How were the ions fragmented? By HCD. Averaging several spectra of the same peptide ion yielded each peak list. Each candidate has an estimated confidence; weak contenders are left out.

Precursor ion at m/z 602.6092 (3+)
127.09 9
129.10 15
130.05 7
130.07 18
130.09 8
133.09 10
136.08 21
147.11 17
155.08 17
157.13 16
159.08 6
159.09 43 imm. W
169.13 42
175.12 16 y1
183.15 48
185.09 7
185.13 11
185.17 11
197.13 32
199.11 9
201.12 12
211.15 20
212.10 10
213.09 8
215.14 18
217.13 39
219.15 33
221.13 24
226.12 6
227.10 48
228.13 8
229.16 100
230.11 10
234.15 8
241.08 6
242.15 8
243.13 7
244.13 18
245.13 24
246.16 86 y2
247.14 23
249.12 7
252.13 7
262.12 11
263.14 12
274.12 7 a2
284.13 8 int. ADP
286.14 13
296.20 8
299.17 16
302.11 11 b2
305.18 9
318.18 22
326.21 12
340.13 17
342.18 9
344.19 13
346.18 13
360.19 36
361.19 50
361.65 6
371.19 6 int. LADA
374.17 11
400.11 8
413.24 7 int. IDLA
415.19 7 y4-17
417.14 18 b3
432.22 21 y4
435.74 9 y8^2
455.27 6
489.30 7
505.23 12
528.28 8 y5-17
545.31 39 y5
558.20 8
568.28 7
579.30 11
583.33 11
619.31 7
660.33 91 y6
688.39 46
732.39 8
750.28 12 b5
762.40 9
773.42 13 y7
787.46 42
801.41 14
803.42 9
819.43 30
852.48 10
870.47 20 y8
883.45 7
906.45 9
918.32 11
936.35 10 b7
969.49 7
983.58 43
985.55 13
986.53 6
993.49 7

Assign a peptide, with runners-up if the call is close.
WDDWFADPIDLADAR
Assignment confidence: high

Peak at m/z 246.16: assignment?
m/z 246.16 is identified as y2, representing the last 2 residues (AR), charge 1+.

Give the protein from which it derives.
Protein phosphatase CheZ (cheZ, P0A9H9), residues 94 to 108.